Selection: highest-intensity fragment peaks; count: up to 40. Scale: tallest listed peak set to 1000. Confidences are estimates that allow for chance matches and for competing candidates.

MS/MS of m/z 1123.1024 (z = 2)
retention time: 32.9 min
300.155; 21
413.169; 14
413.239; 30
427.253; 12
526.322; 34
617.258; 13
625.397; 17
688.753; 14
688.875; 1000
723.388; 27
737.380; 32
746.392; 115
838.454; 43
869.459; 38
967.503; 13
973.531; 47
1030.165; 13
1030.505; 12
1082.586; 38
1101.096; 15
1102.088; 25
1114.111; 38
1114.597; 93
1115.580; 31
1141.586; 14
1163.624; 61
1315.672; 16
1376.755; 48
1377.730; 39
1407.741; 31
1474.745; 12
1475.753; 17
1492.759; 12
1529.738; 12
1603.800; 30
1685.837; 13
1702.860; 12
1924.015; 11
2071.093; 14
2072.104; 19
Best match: VAEILVEN[Deamidated]GRPVEFGQALFR (99%)
Elemental formula: C102H161N27O30 | Monoisotopic mass: 2244.1903 Da | Mass error: -0.0 ppm | Share of listed intensity explained: 87% | Bond coverage: 11 of 19 | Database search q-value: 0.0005 | Residues whose order the peaks leave open: V1-E3, G9-R10, P11-V12, F14-L18
Interpreted peaks:
838.454,y_7
967.503,y_8
1163.624,y_10
1376.755,y_12
688.875,y_12^2
746.392,y_13^2
973.531,y_17^2
300.155,b_3
413.239,b_4
526.322,b_5
625.397,b_6
869.459,b_8
1082.586,b_10
1407.741,b_13
1924.015,b_18
2071.093,b_19
1474.745,y_13-NH3
737.380,y_13-H2O^2
1603.800,y_14-NH3
1702.860,y_15-NH3
1114.111,prec-H2O^2
1114.597,prec-NH3^2
427.253,int AEIL
1475.753,y_13-NH3+i
2072.104,b_19+i

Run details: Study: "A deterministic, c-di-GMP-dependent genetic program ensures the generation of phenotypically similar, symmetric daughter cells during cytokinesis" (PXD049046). The sample derives from Myxococcus xanthus. The sample: material: cells; treatment: biotin 100 µM and cephalexin 35 µg/ml; time: 4 h; medium: 1% CTT liquid medium; extract: streptavidin enrichment of biotinylated proteins, on-bead tryptic digest. Peptides were produced with trypsin as the protease. Spectra were acquired by HCD fragmentation; the instrument was Orbitrap Exploris 480.